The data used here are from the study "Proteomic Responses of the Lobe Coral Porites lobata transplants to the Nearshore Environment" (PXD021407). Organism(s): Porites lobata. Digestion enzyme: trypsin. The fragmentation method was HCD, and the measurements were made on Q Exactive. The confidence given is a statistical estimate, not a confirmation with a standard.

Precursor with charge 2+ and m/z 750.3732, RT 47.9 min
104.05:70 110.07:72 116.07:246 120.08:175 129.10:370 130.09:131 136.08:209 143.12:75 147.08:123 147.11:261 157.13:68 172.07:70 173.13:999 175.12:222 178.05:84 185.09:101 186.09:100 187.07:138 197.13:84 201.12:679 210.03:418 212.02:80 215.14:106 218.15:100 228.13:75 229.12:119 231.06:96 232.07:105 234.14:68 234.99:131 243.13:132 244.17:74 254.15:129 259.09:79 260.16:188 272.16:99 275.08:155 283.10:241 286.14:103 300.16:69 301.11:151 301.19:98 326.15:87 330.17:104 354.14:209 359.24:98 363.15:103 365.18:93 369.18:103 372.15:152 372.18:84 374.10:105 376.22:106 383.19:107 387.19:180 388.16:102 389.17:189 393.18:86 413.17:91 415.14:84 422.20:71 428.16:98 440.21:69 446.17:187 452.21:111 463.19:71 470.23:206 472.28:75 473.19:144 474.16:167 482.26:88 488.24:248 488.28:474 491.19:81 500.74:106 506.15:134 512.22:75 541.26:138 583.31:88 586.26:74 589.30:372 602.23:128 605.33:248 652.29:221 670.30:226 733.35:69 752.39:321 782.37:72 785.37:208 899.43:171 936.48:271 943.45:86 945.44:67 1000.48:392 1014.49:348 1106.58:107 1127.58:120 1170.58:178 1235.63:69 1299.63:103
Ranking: {"TVEGITM(+15.99)FGTASAAK": "confident, 99%"}
Theoretical neutral mass: 1498.7337 Da
Matched intensity: 36%
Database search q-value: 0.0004
Taxon: Porites lobata
Order taken from the database: T1-V2, G9-A11, S12-A13
Annotation: a(2) 173.13, b(2) 201.12, y(10) 1000.48, y(1)-H2O 129.10, y(8) 752.39, y(10)-CH4SO 936.48, y(1) 147.11, y(7) 605.33, b(4) 387.19, y(12) 1170.58, immonium F 120.08, y(9) 899.43, y(1)-NH3 130.09, y(12)-CH4SO 1106.58, y(4) 376.22, y(10)++ 500.74, b(3) 330.17, b(4)-H2O 369.18, y(13) 1299.63, int VEG 286.14, y(2) 218.15, y(3)-NH3 272.16, b(5)-H2O 482.26, b(6)-H2O 583.31, immonium M 104.05, int EGI 300.16, y(13)-CH4SO 1235.63